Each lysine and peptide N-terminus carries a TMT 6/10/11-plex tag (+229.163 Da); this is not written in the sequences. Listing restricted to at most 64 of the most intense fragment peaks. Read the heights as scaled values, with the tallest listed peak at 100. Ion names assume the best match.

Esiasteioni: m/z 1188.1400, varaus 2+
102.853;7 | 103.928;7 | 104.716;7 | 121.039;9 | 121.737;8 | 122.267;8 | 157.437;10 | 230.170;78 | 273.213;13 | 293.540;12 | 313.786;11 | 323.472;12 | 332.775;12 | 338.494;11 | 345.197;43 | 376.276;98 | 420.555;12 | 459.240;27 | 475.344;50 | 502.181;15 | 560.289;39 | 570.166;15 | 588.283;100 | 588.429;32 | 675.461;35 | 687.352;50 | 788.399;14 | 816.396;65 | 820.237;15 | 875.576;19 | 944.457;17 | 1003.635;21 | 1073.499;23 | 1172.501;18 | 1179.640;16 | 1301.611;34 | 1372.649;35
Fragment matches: [(230.170, "cleaved tag"), (345.197, "b1"), (376.276, "y1"), (459.240, "b2"), (475.344, "y2"), (502.181, "int. EQED"), (560.289, "a3"), (588.283, "b3"), (588.429, "y3"), (675.461, "y4"), (687.352, "b4"), (788.399, "a5"), (816.396, "b5"), (875.576, "y6"), (944.457, "b6"), (1003.635, "y7"), (1073.499, "b7"), (1301.611, "b9"), (1372.649, "b10")]
Peptide candidates:
- DNEVEQEDLAQSLSLVK | 0.99
PTMs: only the fixed ones; Mass error: +0.9 ppm

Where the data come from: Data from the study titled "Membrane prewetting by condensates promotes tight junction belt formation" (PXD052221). The sample was obtained from Canis lupus familiaris. Recorded for this sample: strain: MDCK-II. Digested with trypsin. Acquired on Orbitrap Fusion Lumos.